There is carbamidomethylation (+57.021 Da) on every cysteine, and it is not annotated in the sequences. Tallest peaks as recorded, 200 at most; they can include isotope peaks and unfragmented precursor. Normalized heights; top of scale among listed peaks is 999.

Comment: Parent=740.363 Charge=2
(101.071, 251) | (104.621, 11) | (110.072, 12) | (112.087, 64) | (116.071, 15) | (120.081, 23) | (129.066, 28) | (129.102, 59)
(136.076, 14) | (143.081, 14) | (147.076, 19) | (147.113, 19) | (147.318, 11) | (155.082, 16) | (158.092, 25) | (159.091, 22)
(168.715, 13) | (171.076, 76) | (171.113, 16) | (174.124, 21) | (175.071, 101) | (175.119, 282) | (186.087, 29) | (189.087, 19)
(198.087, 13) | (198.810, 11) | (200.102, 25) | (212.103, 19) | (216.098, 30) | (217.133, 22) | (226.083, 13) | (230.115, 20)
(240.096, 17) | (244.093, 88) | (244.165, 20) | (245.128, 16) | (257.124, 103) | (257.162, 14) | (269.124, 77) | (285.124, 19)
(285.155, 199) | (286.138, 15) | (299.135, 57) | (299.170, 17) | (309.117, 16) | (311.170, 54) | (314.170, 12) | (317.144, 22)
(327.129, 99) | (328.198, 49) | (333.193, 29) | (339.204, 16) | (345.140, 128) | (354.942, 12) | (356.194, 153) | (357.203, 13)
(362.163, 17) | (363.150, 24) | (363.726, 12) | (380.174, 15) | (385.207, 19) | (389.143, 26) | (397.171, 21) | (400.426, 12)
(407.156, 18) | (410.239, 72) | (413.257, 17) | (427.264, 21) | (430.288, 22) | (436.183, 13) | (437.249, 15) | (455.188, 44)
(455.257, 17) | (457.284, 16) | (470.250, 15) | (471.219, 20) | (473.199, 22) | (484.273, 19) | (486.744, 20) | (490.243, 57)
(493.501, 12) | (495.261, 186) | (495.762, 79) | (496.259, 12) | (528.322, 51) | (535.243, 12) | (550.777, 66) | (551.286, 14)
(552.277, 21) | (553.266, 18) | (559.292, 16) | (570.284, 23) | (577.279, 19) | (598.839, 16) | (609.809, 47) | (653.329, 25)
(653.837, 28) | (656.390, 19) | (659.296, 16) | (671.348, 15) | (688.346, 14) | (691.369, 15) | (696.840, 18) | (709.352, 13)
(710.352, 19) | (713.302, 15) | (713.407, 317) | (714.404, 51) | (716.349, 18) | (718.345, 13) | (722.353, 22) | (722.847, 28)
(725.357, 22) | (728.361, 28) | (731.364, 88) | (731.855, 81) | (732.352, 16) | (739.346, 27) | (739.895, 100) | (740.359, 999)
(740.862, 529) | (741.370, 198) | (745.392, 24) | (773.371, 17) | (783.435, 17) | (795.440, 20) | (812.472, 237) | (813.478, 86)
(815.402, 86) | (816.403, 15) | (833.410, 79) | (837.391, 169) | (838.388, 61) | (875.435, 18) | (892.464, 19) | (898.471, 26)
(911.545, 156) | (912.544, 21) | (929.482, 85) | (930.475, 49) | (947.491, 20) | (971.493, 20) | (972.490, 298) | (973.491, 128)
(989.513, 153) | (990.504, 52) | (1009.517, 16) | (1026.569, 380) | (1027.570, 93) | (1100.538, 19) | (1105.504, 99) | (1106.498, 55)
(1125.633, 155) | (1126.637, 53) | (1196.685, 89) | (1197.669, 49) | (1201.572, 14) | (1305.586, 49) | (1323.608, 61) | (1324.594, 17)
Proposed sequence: SSSTQPFGEEVRR
Confidence: very high
Mods: none | Theoretical neutral mass: 1478.7114 Da | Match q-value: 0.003 | Protein match: nitric oxide dioxygenase (NCU10051, Q7S074) | Location: 359-371 | Protein's organism: Neurospora crassa | Order not shown by the fragments: G8-E10, V11-R12
Explained peaks: 101.071: immonium Q | 112.087: immonium R-NH3 | 120.081: immonium F | 147.076: a2+ | 158.092: y1-NH3+ | 175.071: b2+ | 175.119: y1+ | 244.093: b3-H2O+ | 299.135: int STQ-H2O | 317.144: int STQ | 345.140: b4-H2O+ | 363.150: b4+ | 413.257: y3-NH3+ | 430.288: y3+ | 473.199: b5-H2O+ | 486.744: y8-NH3++ | 495.261: y8++ | 495.762: y8++ 13C | 496.259: y8++ 13C2 | 550.777: y9-NH3++ | 559.292: y9++ | 609.809: y10++ | 653.329: y11++ | 671.348: y5-NH3+ | 696.840: y12++ | 728.361: y6-NH3+ | 731.855: precursor-NH3++ | 732.352: precursor-NH3++ 13C | 740.359: precursor++ | 740.862: precursor++ 13C | 741.370: precursor++ 13C2 | 745.392: y6+ | 875.435: y7-NH3+ | 892.464: y7+ | 971.493: y8-H2O+ | 972.490: y8-NH3+ | 973.491: y8-NH3+ 13C | 989.513: y8+ | 1100.538: y9-NH3+

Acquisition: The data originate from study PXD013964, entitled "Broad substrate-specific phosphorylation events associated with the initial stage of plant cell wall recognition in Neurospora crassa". The sample originates from Neurospora crassa. Experimental condition: strain: FGSC 2489; genotype: wild type; medium: Vogel's salts, pre-grown on 2% sucrose; treatment: glucomannodextrins; dose: 2 mM; time: 2 minute. Digest: trypsin. Which instrument? Q Exactive.